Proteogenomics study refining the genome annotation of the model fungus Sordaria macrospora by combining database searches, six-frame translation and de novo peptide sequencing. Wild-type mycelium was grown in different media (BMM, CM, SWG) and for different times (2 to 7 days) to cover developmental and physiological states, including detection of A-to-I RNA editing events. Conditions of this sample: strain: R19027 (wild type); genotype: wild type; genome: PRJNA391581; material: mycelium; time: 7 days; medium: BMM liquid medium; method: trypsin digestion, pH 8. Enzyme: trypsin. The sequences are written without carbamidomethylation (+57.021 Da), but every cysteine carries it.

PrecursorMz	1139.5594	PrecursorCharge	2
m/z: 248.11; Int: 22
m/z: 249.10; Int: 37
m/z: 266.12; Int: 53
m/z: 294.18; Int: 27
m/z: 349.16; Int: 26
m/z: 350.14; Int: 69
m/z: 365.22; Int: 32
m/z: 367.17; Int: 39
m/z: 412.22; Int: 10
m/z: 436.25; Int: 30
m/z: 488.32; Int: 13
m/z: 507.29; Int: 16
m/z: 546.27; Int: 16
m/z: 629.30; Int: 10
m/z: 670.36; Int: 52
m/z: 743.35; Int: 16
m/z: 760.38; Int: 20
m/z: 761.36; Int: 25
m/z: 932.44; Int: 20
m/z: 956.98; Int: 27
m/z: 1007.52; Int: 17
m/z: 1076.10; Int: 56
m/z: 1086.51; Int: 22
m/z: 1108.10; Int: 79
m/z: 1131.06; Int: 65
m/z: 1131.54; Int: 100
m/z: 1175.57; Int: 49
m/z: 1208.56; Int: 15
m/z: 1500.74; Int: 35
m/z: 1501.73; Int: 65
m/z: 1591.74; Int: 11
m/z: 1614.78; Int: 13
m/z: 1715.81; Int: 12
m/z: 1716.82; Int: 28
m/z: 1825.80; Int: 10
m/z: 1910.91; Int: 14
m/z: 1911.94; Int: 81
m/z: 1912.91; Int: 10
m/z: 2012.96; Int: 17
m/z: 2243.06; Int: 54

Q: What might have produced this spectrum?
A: QHTPVTNPLDKDFDYAAAFK (confidence 99%)

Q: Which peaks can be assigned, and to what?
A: y17 at 1911.94; b3-NH3 at 350.14; b2 at 266.12; y6 at 670.36; y10 at 1175.57; b3 at 367.17; b2-NH3 at 249.10; y13 at 1500.74; y3 at 365.22; y4 at 436.25; y2 at 294.18; b3-H2O at 349.16; b7-NH3 at 761.36; b10-NH3 at 1086.51; b2-H2O at 248.11; y8 at 932.44; b7-H2O at 760.38; b5-NH3 at 546.27; y5 at 507.29; y14 at 1614.78; y15 at 1715.81; b14-NH3 at 1591.74; int(PVTN) at 412.22

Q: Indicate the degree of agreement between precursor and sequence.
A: theoretical_mz=1139.5606; error=-1.0 ppm.

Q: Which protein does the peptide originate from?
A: Catalase-peroxidase (katG, A0A8S8ZXI8), residues 33 to 52.

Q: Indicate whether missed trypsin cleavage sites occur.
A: 1 left uncut: after K11.

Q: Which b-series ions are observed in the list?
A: b2 and b3.